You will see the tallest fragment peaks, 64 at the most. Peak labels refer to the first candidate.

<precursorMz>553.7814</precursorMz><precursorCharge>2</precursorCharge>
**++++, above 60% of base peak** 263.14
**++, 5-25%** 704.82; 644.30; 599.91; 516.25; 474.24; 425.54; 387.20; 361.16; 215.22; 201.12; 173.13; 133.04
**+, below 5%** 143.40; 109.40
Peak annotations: 133.04 (immonium C(cam)), 173.13 (a2+), 201.12 (b2+), 263.14 (y2+), 361.16 (b3+), 387.20 (internal IC[Carbamidomethyl]L), 474.24 (b4+), 516.25 (internal C[Carbamidomethyl]LLE)
Suggested sequence: SIC[Carbamidomethyl]LLEQPF
Assignment confidence: high, 99%
Chemical formula: C50H79N11O15S | Calculated mass: 1105.5478 Da | Intensity explained: 78% | Bonds covered: 4 of 8 | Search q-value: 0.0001 | Protein: Elongation factor Ts (tsf, A0A0D8FVW0) | Organism: Ferrimicrobium acidiphilum | Termini: one end was not made by the enzyme | Residues whose order the peaks leave open: S1-I2, L5-Q7, P8-F9

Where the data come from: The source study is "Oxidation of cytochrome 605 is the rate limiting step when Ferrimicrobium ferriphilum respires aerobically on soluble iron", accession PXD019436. Derived from Ferrimicrobium acidiphilum DSM 19497. Sample details: strain: DSM 19497; material: cells. For digestion, trypsin was used. Run on Orbitrap Fusion, fragmented with HCD.